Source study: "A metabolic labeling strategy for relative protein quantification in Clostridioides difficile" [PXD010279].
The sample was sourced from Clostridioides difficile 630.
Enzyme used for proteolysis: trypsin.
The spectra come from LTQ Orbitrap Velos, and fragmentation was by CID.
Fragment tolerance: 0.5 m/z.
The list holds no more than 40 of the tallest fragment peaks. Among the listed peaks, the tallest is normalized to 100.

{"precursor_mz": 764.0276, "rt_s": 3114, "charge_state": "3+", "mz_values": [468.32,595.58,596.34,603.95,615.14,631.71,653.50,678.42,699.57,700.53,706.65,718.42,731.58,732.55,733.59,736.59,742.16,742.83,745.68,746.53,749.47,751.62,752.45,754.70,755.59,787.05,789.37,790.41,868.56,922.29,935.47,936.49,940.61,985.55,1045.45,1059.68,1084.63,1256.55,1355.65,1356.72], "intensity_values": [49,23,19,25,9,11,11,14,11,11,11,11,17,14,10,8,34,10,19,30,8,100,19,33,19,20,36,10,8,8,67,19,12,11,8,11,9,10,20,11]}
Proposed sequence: YEVYYAPVVN[Deamidated]GVPQNNSM[Oxidation]TK
How sure: 0.85
PTMs: deamidation on N10 and oxidation on M18; Formula: C102H152N24O34S; Precursor mass error: -0.6 ppm; Bond coverage: 6 of 19; From protein: Cell surface protein cwp84 (cwp84, Q183M1); Location: 381-400; Stretches of unproven order: Y1-Y5, P7-V8, N10-G11, P13-K20
Explained peaks:
468.32: y8++
603.95: y11++
653.50: y12++
678.42: b12++
718.42: b5
751.62: y14++
787.05: y15++
789.37: b6
790.41: b6 iso1
935.47: y8
936.49: y8 iso1
985.55: b8
1084.63: b9
1256.55: b11
1355.65: b12
1356.72: b12 iso1